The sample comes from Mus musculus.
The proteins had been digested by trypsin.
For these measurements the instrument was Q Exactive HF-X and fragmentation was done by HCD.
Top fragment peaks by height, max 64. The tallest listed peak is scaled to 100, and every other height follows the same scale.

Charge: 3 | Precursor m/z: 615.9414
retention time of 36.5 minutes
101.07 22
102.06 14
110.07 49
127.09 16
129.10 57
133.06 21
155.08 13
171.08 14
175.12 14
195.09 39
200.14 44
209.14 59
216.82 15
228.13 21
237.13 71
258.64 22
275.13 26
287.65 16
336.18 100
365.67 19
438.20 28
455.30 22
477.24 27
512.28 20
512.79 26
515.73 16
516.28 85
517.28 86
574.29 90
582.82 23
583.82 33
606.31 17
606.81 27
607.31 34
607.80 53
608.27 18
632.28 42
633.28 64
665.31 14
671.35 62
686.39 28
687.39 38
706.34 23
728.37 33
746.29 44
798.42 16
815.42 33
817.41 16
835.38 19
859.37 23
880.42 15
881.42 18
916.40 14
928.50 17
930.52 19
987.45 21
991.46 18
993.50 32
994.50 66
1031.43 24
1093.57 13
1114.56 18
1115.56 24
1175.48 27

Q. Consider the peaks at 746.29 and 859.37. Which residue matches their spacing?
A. Taking the difference yields 113.08, in agreement with leucine or isoleucine (L/I), residue mass 113.08.

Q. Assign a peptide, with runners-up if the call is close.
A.
* AREGDC(+57.02)GLGDSGPPGTSGR (very high)

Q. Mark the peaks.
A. 102.06 = imm. E, 175.12 = y(1), 228.13 = int GLG, 287.65 = y(6)++, 336.18 = y(7)++, 574.29 = y(6), 671.35 = y(7), 728.37 = y(8), 746.29 = b(7), 859.37 = b(8), 916.40 = b(9), 987.45 = y(11), 1031.43 = b(10), 1175.48 = b(12)

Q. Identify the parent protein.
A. Carboxypeptidase D (Cpd, O89001), residues 189 to 207.